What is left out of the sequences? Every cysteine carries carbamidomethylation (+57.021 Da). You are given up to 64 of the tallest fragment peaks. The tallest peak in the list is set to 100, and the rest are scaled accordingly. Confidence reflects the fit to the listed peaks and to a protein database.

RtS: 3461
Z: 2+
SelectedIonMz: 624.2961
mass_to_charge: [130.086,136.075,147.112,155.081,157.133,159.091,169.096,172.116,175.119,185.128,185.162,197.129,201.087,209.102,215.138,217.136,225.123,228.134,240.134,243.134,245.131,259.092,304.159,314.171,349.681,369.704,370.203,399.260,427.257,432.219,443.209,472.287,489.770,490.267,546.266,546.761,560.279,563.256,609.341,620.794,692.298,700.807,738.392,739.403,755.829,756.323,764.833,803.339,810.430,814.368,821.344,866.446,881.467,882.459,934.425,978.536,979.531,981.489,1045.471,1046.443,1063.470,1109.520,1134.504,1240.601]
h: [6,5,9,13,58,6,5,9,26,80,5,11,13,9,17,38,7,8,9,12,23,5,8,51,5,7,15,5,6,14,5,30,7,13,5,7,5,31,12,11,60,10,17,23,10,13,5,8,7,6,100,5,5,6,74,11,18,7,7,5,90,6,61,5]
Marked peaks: 157.133 is a2+, 175.119 is y1+, 185.128 is b2+, 201.087 is internal AE, 215.138 is internal EL-CO, 225.123 is internal EL-H2O, 243.134 is internal EL, 259.092 is internal EE, 304.159 is y2+, 314.171 is b3+, 399.260 is a4+, 427.257 is b4+, 432.219 is y3+, 563.256 is y4+, 692.298 is y5+, 803.339 is y6-H2O+, 821.344 is y6+, 934.425 is y7+, 1045.471 is y8-H2O+, 1046.443 is y8-NH3+, 1063.470 is y8+, 1134.504 is y9+
Plausible peptides: {"IAELEEMQER": "almost certain"}
PTMs: none | Calculated monoisotopic mass: 1246.5864 Da | Error: -7.0 ppm | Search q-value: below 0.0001 | Precursor neutral mass: 1246.578 Da
Further peaks fit a co-eluting peptide: MLVQCMQDQEHPSIR (3+, m/z 624.62): 245.131 is b2+, 472.287 is y4+, 609.341 is y5+, 738.392 is y6+, 866.446 is y7+

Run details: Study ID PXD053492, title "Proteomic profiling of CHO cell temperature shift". Material from Cricetulus griseus was analysed. Conditions of this sample: strain: CHO-K1 (monoclonal antibody producing); material: cells; medium: SFM-II; treatment: temperature shift to 31 °C. Proteins were proteolysed with trypsin. Which instrument and fragmentation? Orbitrap Eclipse and HCD.